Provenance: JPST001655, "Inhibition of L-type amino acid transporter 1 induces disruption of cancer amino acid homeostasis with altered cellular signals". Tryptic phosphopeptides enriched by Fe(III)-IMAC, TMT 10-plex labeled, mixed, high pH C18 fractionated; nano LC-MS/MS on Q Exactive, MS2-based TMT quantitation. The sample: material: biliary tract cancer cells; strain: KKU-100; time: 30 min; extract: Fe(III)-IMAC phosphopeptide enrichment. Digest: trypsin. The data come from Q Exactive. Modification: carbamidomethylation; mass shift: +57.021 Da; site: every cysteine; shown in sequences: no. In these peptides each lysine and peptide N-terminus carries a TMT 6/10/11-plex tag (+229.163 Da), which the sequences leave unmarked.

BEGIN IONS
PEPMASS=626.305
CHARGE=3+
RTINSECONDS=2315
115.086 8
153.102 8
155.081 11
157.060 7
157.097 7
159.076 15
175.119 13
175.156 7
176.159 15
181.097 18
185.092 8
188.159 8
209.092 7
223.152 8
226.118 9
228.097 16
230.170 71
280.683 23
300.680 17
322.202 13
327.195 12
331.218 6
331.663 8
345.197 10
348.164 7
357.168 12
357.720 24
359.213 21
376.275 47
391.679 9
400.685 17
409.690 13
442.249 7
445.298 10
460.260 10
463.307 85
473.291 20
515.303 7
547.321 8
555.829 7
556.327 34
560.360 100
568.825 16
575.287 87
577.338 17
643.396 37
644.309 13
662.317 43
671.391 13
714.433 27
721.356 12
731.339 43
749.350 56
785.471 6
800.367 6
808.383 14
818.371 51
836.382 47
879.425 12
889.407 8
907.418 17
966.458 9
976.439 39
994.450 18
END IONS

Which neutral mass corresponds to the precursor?
1875.893 Da; that is (m/z − 1.00728) times 3.

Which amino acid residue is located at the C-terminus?
K, that is, lysine.

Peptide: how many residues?
14 residues in total.

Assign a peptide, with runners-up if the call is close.
ETDSSSASAAT[Phospho]PSK
Confidence: secure, 99%

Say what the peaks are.
560.360 y3 | 575.287 b3 | 463.307 y2 | 230.170 cleaved tag | 749.350 b5 | 818.371 b6-H2O | 836.382 b6 | 376.275 y1 | 662.317 b4 | 731.339 b5-H2O | 976.439 b8-H2O | 643.396 y4-H3PO4 | 714.433 y5-H3PO4 | 357.720 y5-H3PO4²⁺ | 280.683 y3²⁺ | 359.213 b1 | 994.450 b8 | 907.418 b7 | 159.076 int(SA) | 808.383 a6 | 644.309 b4-H2O | 322.202 y4-H3PO4²⁺ | 879.425 a7 | 721.356 a5 | 460.260 b2 | 445.298 y2-H2O | 966.458 a8 | 223.152 y2-H2O²⁺ | 889.407 b7-H2O | 185.092 int(PS) | 442.249 b2-H2O | 157.097 int(PS-CO) | 331.218 a1 | 785.471 y6-H3PO4

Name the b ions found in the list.
b1, b2, b3, b4, b5, b6, b7 and b8.

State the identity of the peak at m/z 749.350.
Peak m/z 749.350 -> b5: the first 5 residues (ETDSS), charge 1+.